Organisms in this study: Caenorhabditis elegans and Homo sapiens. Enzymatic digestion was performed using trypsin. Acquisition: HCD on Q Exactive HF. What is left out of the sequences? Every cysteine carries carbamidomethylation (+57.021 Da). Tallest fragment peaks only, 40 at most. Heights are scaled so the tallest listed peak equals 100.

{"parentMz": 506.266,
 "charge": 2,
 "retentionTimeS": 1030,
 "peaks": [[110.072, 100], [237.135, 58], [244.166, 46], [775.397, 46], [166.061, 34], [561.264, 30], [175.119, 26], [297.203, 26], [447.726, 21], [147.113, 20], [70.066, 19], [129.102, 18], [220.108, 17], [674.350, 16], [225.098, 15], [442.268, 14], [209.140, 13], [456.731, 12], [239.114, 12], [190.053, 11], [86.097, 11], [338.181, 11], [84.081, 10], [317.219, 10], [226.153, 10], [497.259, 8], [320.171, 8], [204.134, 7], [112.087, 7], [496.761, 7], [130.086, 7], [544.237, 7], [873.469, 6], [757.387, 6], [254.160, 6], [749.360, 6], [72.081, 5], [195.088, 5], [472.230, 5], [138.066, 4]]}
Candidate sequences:
  VHTLPSSDR | near certain, 99%
Theoretical neutral mass: 1010.5145 Da
Share of listed intensity explained: 59%
Bond coverage: 5 of 8
Species: Caenorhabditis elegans
Observed mass: 1010.517 Da
Order not shown by the fragments: P5-D8
Fragment assignments:
70.066 immonium P
72.081 immonium V
86.097 immonium L/I
110.072 immonium H
112.087 immonium R-NH3
175.119 y1
209.140 a2
237.135 b2
239.114 HT internal
320.171 b3-H2O
338.181 b3
447.726 y8-H2O^2
456.731 y8^2
497.259 p-H2O^2
544.237 y5-NH3
561.264 y5
674.350 y6
757.387 y7-H2O
775.397 y7